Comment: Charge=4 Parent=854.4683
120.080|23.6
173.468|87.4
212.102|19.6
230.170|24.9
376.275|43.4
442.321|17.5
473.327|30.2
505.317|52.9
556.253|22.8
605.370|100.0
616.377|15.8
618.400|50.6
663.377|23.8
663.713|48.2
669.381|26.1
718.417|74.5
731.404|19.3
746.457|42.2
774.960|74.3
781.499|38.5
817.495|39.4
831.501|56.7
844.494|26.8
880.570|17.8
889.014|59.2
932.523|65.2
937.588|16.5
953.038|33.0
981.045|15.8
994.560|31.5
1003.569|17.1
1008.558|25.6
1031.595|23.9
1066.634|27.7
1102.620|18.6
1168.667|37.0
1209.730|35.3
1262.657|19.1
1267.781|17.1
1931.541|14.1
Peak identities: y1 +K(tmt) (376.275), y2 +E (505.317), y3 +L (618.400), y4 +Q (746.457), y5 +A (817.495), y6 +D (932.523), y7 +V (1031.595), y8 +A (1102.620), y9 +C(cam) (1262.657), b7 (1209.730), b7^2 (605.370), b9^2 +PE (718.417), b10^2 +L (774.960), b11^2 +L (831.501), b12^2 +D (889.014), b13^2 +Q (953.038), b14^2 +T (1003.569), b3-17 (781.499), b14-18^2 (994.560), int(NP) (212.102), immonium F (120.080), intact tag (230.170)
Shortlist: {"(tmt)-K(tmt)NPNSPIPELLDQTFC(cam)AVDAQLEK(tmt)": "very high"}
Modified residues: a TMT 6/10/11-plex tag on the N-terminus, a TMT 6/10/11-plex tag on K1, carbamidomethylation on C16 and a TMT 6/10/11-plex tag on K24
Chemical formula: C143[13C]12H251N34[15N]3O46S
Monoisotopic mass: 3413.8473 Da
Intensity explained: 66%
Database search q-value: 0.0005
Protein match: Phosphatase 2C-like protein (CTHT_0026620, G0S6L3)
Protein positions: 213-236
Taxon: Chaetomium thermophilum
Residues whose order the peaks leave open: K1-I7, P8-E9

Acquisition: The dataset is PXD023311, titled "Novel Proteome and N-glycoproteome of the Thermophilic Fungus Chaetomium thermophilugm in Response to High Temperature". Taxonomy: Thermochaetoides thermophila. Enzyme used for proteolysis: trypsin. Acquisition details: instrument Q Exactive Plus, fragmentation HCD.